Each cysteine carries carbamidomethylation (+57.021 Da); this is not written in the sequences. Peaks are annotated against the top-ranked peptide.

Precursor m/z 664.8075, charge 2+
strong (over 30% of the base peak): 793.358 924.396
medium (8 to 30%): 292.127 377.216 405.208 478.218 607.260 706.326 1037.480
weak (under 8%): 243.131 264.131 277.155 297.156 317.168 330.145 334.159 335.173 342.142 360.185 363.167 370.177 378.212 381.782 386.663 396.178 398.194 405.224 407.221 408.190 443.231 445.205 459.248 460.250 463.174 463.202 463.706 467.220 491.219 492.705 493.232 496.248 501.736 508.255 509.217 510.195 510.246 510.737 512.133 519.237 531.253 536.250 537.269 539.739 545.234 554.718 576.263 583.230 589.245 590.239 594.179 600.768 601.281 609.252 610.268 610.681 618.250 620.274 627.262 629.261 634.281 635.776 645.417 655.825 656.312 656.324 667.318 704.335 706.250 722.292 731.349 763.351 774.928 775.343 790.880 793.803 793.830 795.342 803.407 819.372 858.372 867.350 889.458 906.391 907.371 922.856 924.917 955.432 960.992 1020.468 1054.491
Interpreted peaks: y4 at 478.218, y5 at 607.260, y6 at 706.326, y7 at 793.358, y8 at 924.396, y9 at 1037.480, y10++ at 600.768, b3 at 292.127, b4 at 405.208, b5 at 536.250, y5-H2O at 589.245, y5-NH3 at 590.239, y7-H2O at 775.343, y8-H2O at 906.391, y8-NH3 at 907.371, y11-H2O++ at 620.274, b7-H2O at 704.335, a3 at 264.131, a4 at 377.216, a5 at 508.255, internal YLM at 408.190
Proposed peptide: AGYLMSVESSER
How sure: very strong
Other candidates: none found
PTMs: none
Formula: C55H89N15O21S
Precursor error: -5.5 ppm
Bond coverage: 7 of 11
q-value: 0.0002

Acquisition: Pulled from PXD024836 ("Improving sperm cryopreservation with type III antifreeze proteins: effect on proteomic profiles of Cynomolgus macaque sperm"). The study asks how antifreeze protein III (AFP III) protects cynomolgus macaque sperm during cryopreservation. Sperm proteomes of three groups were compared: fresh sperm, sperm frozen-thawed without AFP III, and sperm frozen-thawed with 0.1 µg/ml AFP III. The sample: organism: Macaca fascicularis; material: sperm. Protein cleavage by trypsin. MS/MS acquired on timsTOF Pro.